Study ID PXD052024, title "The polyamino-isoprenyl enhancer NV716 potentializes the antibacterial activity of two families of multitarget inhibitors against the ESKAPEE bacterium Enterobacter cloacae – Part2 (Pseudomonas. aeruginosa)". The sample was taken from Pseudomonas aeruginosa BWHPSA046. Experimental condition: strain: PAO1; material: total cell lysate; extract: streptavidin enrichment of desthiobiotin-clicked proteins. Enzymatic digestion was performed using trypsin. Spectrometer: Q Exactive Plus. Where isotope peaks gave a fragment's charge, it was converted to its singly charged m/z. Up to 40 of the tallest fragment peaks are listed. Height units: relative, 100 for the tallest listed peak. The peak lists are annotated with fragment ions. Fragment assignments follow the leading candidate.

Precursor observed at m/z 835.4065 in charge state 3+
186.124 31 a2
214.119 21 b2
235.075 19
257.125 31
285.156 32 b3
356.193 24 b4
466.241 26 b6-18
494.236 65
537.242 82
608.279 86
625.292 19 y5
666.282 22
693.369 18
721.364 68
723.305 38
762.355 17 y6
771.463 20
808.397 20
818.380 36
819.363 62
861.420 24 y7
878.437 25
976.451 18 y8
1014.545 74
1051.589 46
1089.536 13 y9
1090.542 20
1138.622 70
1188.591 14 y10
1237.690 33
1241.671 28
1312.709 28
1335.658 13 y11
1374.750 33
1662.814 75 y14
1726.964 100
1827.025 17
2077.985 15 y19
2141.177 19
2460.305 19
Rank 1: (cam)-GVAAAGAEGTPTEFVIDVHGETYR (70%)